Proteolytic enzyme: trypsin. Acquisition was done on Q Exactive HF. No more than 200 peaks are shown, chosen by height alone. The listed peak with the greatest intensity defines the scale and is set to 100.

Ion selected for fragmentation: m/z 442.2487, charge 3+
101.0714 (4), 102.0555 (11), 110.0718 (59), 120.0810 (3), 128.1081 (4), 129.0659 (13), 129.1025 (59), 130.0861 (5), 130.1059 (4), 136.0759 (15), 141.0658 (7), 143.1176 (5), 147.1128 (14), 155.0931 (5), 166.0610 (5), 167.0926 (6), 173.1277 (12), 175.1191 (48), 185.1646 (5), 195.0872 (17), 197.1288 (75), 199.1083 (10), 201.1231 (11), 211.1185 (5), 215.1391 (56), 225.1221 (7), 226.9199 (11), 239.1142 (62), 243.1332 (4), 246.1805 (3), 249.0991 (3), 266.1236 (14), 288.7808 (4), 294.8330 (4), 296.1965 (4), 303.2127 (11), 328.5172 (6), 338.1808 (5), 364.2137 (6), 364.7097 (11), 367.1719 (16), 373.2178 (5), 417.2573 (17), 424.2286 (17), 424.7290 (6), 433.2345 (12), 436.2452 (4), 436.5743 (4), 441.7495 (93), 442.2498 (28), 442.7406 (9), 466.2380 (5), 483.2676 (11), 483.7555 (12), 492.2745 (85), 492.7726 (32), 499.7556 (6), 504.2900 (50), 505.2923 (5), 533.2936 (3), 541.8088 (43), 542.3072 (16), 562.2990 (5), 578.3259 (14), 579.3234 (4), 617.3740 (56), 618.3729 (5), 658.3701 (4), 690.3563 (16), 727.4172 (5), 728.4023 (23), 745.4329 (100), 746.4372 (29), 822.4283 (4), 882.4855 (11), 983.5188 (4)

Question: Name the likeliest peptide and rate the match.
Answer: ELVTHQLSNKR, probability 99%

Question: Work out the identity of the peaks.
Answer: Imm-Q 101.0714; a1 102.0555; Imm-H 110.0718; internal-VT-CO 173.1277; y1 175.1191; internal-VT 201.1231; internal-TH-CO 211.1185; a2 215.1391; b2-H2O 225.1221; internal-TH 239.1142; b2 243.1332; internal-HQ 266.1236; y2 303.2127; y8^3+ 328.5172; internal-VTH 338.1808; y6-H2O^2+ 364.2137; y6-NH3^2+ 364.7097; internal-THQ 367.1719; y6^2+ 373.2178; y3 417.2573; y7-NH3^2+ 433.2345; precursor-H2O^3+ 436.2452; precursor-NH3^3+ 436.5743; precursor^3+ 442.2498; internal-VTHQ 466.2380; y8-H2O^2+ 483.2676; y8-NH3^2+ 483.7555; y8^2+ 492.2745; y8^2+ isotope 492.7726; y4 504.2900; y4 isotope 505.2923; y9-NH3^2+ 533.2936; y9^2+ 541.8088; y9^2+ isotope 542.3072; b5-H2O 562.2990; y5 617.3740; y5 isotope 618.3729; b6-H2O 690.3563; y6-H2O 727.4172; y6-NH3 728.4023; y6 745.4329; y6 isotope 746.4372; y7 882.4855